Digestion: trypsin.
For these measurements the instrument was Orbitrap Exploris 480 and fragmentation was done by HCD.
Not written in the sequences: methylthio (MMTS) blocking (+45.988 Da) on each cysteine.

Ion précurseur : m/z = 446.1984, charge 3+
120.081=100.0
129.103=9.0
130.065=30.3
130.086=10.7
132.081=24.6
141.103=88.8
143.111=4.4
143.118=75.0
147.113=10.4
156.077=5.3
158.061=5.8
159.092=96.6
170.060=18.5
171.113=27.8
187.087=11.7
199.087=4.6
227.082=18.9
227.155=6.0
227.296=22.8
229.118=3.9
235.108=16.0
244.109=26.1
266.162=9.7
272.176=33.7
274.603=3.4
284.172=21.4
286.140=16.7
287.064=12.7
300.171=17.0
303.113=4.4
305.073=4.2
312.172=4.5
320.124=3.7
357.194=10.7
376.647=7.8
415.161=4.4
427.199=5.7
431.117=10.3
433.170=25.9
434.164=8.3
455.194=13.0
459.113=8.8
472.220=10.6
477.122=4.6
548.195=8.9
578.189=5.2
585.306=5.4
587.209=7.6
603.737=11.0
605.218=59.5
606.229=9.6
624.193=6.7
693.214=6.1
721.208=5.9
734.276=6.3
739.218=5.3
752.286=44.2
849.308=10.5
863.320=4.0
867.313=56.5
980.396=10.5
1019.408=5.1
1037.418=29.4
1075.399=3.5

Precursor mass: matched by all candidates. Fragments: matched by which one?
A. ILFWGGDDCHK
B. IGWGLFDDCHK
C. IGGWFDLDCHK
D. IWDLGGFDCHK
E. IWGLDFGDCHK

Result: E, IWGLDFGDCHK. Totals of matched b and y ions: 5 for A, 8 for B, 6 for C, 10 for D and 16 for E.

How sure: 0.99
Peak labels:
120.081	Imm-F
129.103	y1-H2O
130.086	y1-NH3
143.118	internal GL-CO
147.113	y1
159.092	Imm-W
171.113	internal GL
229.118	internal LD
244.109	internal WG
266.162	y2-H2O
272.176	a2
274.603	y4^2+
284.172	y2
286.140	internal GLD
287.064	internal CH
300.171	b2
303.113	y5^2+
320.124	internal DFG
357.194	b3
376.647	y6^2+
415.161	y3-H2O
433.170	y3
434.164	y7^2+
459.113	internal GDCH
472.220	internal WGLD
548.195	y4
585.306	b5
587.209	y5-H2O
603.737	y10-NH3^2+
605.218	y5
734.276	y6-H2O
752.286	y6
849.308	y7-H2O
867.313	y7
980.396	y8
1019.408	y9-H2O
1037.418	y9